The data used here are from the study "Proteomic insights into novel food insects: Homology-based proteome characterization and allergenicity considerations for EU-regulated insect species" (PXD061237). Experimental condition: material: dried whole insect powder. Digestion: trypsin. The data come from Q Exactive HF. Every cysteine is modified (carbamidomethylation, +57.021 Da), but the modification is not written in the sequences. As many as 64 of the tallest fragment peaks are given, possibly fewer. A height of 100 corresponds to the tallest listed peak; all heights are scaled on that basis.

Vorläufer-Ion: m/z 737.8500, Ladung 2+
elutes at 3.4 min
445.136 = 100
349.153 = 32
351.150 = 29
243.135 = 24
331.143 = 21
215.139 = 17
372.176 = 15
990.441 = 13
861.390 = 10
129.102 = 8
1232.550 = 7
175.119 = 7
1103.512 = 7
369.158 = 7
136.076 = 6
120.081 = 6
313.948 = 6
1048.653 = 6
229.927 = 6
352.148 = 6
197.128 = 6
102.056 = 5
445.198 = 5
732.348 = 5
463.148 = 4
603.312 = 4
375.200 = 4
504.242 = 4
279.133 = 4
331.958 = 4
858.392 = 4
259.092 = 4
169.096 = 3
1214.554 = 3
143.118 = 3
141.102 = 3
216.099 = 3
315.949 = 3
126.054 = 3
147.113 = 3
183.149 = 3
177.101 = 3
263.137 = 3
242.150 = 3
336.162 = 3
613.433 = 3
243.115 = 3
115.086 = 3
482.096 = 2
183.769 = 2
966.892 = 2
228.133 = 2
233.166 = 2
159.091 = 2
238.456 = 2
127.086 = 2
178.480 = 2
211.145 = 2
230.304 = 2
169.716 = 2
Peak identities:
m/z 175.119: y1
m/z 375.200: y3
m/z 504.242: y4
m/z 603.312: y5
m/z 732.348: y6
m/z 861.390: y7
m/z 990.441: y8
m/z 1103.512: y9
m/z 1232.550: y10
m/z 243.135: b2
m/z 372.176: b3
m/z 1214.554: y10-H2O
m/z 215.139: a2
m/z 102.056: imm E
Top candidate: IEELEEEVEAER
Estimated confidence: 99%
Modified residues: none
Formula: C61H99N15O27
Monoisotopic mass: 1473.6835 Da
Precursor error: +1.3 ppm
Bond coverage: 9 of 11
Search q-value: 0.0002
Measured neutral mass: 1473.685 Da
Stretches of unproven order: I1-E2, A10-E11